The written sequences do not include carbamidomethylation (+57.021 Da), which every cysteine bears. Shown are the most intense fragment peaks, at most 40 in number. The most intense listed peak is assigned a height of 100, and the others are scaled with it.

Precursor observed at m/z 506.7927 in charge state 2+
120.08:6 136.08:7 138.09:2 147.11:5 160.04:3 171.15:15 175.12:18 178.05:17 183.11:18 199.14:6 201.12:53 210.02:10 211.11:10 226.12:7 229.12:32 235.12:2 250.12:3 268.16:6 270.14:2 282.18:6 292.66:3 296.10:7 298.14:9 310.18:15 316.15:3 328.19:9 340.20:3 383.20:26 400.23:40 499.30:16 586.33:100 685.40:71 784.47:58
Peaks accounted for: {"175.12": "y1+", "400.23": "y3+", "499.30": "y4+", "586.33": "y5+", "685.40": "y6+", "784.47": "y7+", "229.12": "b2+", "328.19": "b3+", "383.20": "y3-NH3+", "211.11": "b2-H2O+", "310.18": "b3-H2O+", "201.12": "a2+", "171.15": "VV-CO internal", "199.14": "VV internal", "226.12": "PQ internal"}
Plausible peptides:
#1 EVVVSVPQR	99%
Calculated monoisotopic mass: 1011.5713 Da; Matched intensity: 81%; Bonds covered: 6 of 8; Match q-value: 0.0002; Protein match: Nuclear pore membrane glycoprotein 210 (NUP210, Q8TEM1); Residues: 1548-1556; Protein's organism: Homo sapiens

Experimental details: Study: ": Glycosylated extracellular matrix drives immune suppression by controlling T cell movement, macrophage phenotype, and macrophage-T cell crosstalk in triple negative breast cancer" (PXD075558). Taxonomy: Homo sapiens. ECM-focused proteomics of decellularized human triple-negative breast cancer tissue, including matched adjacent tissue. Digestion of the proteins employed trypsin. MS used: Q Exactive.